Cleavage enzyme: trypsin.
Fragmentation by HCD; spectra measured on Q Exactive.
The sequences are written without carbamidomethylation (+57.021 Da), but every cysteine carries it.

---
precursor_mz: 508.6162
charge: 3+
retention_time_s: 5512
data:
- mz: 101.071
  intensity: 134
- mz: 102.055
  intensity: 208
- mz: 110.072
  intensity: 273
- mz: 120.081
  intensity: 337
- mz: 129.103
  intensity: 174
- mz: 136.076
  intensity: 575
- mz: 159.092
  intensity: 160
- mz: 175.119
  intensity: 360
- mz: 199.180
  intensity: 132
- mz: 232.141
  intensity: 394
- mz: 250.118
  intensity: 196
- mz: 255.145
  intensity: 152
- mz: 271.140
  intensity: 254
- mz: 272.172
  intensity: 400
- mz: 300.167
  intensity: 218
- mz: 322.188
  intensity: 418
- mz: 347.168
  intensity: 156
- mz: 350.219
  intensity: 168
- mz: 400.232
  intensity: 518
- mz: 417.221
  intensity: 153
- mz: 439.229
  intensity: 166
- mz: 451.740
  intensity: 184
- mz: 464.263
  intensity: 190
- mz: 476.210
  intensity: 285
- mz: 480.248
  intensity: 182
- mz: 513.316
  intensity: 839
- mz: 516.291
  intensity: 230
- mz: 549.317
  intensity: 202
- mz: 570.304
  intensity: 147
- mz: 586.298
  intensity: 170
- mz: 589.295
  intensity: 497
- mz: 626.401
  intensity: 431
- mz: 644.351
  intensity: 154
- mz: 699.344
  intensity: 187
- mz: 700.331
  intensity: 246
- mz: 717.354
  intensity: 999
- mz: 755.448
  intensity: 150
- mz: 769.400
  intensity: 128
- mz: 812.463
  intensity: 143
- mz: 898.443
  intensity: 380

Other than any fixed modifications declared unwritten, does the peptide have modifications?
No modifications to list.

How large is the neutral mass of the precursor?
1522.827 Da, which is the difference m/z − 1.00728 multiplied by 3.

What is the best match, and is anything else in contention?
VLHAQYGELIQPR
Reliability: 99%

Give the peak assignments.
101.071 imm(Q), 102.055 imm(E), 110.072 imm(H), 136.076 imm(Y), 175.119 y1, 255.145 y2-NH3, 272.172 y2, 322.188 int. LHA, 350.219 b3, 400.232 y3, 513.316 y4, 549.317 b5, 626.401 y5, 755.448 y6, 769.400 b7, 812.463 y7, 898.443 b8

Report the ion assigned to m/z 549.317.
Peak m/z 549.317 -> b5: the first 5 residues (VLHAQ), charge 1+.

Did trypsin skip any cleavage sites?
No missed cleavages.